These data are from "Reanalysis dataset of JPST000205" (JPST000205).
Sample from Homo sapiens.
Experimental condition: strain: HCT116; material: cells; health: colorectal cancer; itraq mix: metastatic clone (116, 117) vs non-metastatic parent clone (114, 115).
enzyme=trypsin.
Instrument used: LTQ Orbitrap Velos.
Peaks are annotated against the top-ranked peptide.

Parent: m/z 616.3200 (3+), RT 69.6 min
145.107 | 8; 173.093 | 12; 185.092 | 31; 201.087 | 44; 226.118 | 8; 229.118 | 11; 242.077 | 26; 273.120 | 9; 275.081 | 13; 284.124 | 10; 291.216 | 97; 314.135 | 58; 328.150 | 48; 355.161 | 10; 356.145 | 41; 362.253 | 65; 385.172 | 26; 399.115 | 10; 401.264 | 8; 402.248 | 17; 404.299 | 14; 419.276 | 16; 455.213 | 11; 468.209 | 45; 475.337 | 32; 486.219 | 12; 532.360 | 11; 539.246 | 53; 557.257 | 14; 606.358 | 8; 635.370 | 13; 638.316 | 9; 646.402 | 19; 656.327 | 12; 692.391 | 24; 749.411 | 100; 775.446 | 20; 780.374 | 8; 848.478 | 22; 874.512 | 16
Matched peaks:
| m/z | ion |
|---|---|
| 749.411 | y6 |
| 291.216 | y1 |
| 362.253 | y2 |
| 314.135 | b3 |
| 539.246 | b6-H2O |
| 468.209 | b5-H2O |
| 201.087 | int AE |
| 475.337 | y3 |
| 185.092 | b2 |
| 385.172 | b4 |
| 692.391 | y5 |
| 848.478 | y7 |
| 557.257 | b6 |
| 275.081 | int GGC(cam) |
| 635.370 | y4 |
| 656.327 | b7 |
| 486.219 | b5 |
| 173.093 | int AT |
| 273.120 | int AGSG |
| 638.316 | b7-H2O |
Assignment: (ac)-AAEATAVAGSGAVGGC(cam)LAK(itraq4)
Conf.: almost certain
Alternatives: none
PTMs: acetylation on the N-terminus, carbamidomethylation on C16 and an iTRAQ 4-plex tag on K19
Theoretical neutral mass: 1845.9376 Da
Matched intensity: 69%
Bonds covered: 13 of 18
Protein's organism: Homo sapiens
Precursor neutral mass: 1845.938 Da